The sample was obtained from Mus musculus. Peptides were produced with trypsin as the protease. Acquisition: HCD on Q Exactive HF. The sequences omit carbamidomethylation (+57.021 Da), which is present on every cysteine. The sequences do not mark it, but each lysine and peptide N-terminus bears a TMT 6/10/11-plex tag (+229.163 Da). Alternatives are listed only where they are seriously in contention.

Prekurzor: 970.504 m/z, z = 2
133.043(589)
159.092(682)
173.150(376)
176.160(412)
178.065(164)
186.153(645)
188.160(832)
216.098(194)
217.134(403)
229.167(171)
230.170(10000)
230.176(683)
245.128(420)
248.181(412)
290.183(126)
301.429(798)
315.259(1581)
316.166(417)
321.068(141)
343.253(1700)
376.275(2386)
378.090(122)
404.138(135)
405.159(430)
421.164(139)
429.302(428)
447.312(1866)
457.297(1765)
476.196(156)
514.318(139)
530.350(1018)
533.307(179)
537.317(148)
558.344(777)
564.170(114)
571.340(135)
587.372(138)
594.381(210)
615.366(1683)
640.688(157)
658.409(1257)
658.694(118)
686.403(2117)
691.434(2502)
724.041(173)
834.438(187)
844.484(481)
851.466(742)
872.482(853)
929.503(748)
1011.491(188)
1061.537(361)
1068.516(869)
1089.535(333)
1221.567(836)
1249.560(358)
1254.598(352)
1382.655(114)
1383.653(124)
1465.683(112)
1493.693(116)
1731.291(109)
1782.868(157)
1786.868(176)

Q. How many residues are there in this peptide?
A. 13 residues in total.

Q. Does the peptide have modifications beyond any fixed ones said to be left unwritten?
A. Modifications to report: none.

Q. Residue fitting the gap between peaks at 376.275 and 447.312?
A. gap=71.037; residue=alanine (A); residue mass=71.037

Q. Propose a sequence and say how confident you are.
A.
  LNTGAWGCCPFAK: 0.99

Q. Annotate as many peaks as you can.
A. 133.043 = imm(C(cam)) | 159.092 = imm(W) | 216.098 = NT internal | 217.134 = PF-CO internal | 230.170 = whole tag | 245.128 = PF internal | 315.259 = a1 | 316.166 = PFA internal | 321.068 = CC internal | 343.253 = b1 | 376.275 = y1 | 378.090 = GCC internal | 404.138 = WGC internal | 405.159 = CPF internal | 429.302 = a2 | 447.312 = y2 | 457.297 = b2 | 476.196 = CPFA internal | 530.350 = a3 | 558.344 = b3 | 564.170 = WGCC internal | 587.372 = a4 | 594.381 = y3 | 615.366 = b4 | 658.409 = a5 | 686.403 = b5 | 691.434 = y4 | 834.438 = y5-NH3 | 844.484 = a6 | 851.466 = y5 | 872.482 = b6 | 929.503 = b7 | 1011.491 = y6 | 1061.537 = a8 | 1068.516 = y7 | 1089.535 = b8 | 1221.567 = a9 | 1249.560 = b9 | 1254.598 = y8 | 1382.655 = y10 | 1383.653 = y10 M+1 | 1465.683 = y11-H2O | 1493.693 = b11

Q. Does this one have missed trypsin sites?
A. It has none.